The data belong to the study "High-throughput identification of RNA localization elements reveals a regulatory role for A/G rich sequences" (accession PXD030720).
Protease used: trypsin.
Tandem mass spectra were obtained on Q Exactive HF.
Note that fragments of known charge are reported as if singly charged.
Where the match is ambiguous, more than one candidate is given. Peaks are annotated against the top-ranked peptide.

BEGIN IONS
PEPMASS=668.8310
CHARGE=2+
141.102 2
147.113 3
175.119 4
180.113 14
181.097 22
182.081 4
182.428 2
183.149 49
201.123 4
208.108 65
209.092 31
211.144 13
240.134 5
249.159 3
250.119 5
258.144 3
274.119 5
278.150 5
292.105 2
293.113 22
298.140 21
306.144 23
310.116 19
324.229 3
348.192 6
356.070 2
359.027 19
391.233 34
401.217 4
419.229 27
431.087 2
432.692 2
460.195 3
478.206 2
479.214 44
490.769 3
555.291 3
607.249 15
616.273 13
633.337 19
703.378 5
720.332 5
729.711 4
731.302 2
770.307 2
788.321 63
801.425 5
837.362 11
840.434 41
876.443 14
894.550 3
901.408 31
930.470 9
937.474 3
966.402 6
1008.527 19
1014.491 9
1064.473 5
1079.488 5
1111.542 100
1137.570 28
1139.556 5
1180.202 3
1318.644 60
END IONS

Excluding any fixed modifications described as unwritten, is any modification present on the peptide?
No, nothing to report.

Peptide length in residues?
Number of residues: 12.

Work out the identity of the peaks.
182.081 = y_1 +Y; 479.214 = y_4 +PAE; 616.273 = y_5 +H; 731.302 = y_6 +D; 788.321 = y_7 +G; 901.408 = y_8 +L; 1014.491 = y_9 +L; 1111.542 = y_10 +P; 293.113 = y_2-H2O; 770.307 = y_7-H2O; 208.108 = b_2-H2O; 209.092 = b_2-NH3; 306.144 = b_3-NH3; 419.229 = b_4-NH3; 703.378 = b_7-H2O; 840.434 = b_8-H2O; 1008.527 = b_10-H2O; 1137.570 = b_11-H2O; 183.149 = internal PL-CO; 211.144 = internal PL; 298.140 = internal PAE; 310.116 = internal GDH; 324.229 = internal PLL; 633.337 = internal PLLGDH

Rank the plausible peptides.
QPPLLGDHPAEY
Probability correct: 0.99

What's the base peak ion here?
The signal at m/z 1111.542 is annotated y_10: the last 10 residues (PLLGDHPAEY), charge 1+.

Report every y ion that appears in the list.
y1, y4, y5, y6, y7, y8, y9 and y10.